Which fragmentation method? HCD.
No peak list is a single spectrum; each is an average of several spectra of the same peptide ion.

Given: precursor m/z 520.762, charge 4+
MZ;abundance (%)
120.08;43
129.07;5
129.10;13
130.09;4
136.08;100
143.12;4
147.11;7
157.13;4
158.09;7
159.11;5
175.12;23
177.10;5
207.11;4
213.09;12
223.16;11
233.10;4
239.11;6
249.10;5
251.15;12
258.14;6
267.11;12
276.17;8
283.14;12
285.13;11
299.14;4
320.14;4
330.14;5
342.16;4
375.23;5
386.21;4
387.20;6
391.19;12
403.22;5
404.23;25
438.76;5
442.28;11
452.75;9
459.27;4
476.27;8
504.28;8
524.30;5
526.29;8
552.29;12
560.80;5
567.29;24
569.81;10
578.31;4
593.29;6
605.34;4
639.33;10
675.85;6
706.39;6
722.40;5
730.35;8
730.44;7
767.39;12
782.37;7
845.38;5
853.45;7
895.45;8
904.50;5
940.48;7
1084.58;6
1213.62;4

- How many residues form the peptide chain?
  It has 17 residues.

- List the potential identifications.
  HEATRPLVFSPDYYQTR
Chance of being right: 0.99
Next best: none close

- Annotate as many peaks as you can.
  - 120.08: imm F
- 136.08: imm Y
- 158.09: y(1)-NH3
- 175.12: y(1)
- 213.09: int(PD)
- 239.11: a(2)
- 249.10: b(2)-H2O
- 267.11: b(2)
- 276.17: y(2)
- 320.14: b(3)-H2O
- 386.21: y(3)-H2O
- 387.20: y(3)-NH3
- 403.22: b(7)²⁺
- 404.23: y(3)
- 452.75: b(8)²⁺
- 526.29: b(9)²⁺
- 560.80: b(10)-H2O²⁺
- 567.29: y(4)
- 569.81: b(10)²⁺
- 675.85: b(12)²⁺
- 730.35: y(5)
- 845.38: y(6)
- 904.50: b(8)

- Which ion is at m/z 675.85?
  The peak at m/z 675.85 is the ion b(12)²⁺, which here means the first 12 residues (HEATRPLVFSPD), charge 2+.

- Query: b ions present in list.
  b2, b7, b8, b9, b10 and b12.

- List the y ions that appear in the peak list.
  y1, y2, y3, y4, y5 and y6.